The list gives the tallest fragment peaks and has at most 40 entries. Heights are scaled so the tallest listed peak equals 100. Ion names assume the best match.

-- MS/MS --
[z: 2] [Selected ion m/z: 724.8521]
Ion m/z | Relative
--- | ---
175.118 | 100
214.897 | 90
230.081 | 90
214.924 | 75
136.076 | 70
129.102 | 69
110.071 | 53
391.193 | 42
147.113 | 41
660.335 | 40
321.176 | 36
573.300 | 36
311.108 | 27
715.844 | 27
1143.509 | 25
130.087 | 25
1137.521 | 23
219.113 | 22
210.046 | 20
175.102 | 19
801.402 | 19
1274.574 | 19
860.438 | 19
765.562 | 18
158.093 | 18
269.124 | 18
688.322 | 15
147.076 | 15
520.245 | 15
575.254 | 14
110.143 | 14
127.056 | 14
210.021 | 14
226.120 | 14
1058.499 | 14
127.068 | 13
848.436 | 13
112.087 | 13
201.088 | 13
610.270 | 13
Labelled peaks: [(175.118, "y1+ +R"), (391.193, "y3+ +SE"), (520.245, "y4+ +E"), (860.438, "y7+ +VLQ"), (573.300, "y9++ +RE"), (688.322, "b6+"), (801.402, "b7+ +L"), (1058.499, "b9+ +QE"), (1274.574, "b11+ +SE"), (158.093, "y1-NH3+"), (147.076, "a2+"), (715.844, "p-H2O++"), (112.087, "imm R-NH3")]
Peptide matches:
* SSEREVLQESER	0.99
Elemental formula: C57H97N19O25
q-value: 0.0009
Protein: Lamina-associated polypeptide 2, isoforms alpha/zeta (Tmpo, Q61033)
Protein's organism: Mus musculus
Precursor neutral mass: 1447.690 Da
Peptide ends: one end was not made by the enzyme

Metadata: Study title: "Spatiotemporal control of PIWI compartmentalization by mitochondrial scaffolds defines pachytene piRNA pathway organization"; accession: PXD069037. This sample is of Mus musculus origin. Conditions of this sample: material: testis; genotype: wild type; time: adult; extract: immunoprecipitate. The digesting enzyme was trypsin. Acquired on Q Exactive. Fragment m/z values are singly charged equivalents where a charge could be assigned, and as recorded otherwise.